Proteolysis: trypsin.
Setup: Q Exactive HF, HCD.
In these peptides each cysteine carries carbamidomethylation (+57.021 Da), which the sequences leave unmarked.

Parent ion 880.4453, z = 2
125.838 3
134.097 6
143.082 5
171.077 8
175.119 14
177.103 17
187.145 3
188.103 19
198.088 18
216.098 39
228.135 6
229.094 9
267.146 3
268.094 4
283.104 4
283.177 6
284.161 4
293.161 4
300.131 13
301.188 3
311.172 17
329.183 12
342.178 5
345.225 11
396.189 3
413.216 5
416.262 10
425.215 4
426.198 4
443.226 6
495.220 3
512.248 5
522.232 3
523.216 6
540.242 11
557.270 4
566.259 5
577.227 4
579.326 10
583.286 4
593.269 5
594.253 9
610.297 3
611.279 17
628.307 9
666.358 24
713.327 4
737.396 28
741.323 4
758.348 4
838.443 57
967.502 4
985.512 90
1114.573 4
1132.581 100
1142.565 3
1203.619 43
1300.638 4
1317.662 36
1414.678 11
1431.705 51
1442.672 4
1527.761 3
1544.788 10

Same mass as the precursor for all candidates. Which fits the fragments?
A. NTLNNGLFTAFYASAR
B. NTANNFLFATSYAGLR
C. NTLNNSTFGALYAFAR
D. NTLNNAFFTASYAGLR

Answer: D

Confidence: 99%
Annotated peaks: [(175.119, "y1+"), (345.225, "y3+"), (416.262, "y4+"), (579.326, "y5+"), (666.358, "y6+"), (737.396, "y7+"), (838.443, "y8+"), (985.512, "y9+"), (1132.581, "y10+"), (1203.619, "y11+"), (1317.662, "y12+"), (1431.705, "y13+"), (1544.788, "y14+"), (216.098, "b2+"), (329.183, "b3+"), (443.226, "b4+"), (557.270, "b5+"), (628.307, "b6+"), (967.502, "y9-H2O+"), (1114.573, "y10-H2O+"), (1300.638, "y12-NH3+"), (1414.678, "y13-NH3+"), (1527.761, "y14-NH3+"), (198.088, "b2-H2O+"), (311.172, "b3-H2O+"), (425.215, "b4-H2O+"), (426.198, "b4-NH3+"), (540.242, "b5-NH3+"), (610.297, "b6-H2O+"), (611.279, "b6-NH3+"), (758.348, "b7-NH3+"), (188.103, "a2+"), (301.188, "a3+"), (228.135, "int LN"), (229.094, "int NN"), (300.131, "int NNA"), (342.178, "int LNN"), (413.216, "int LNNA")]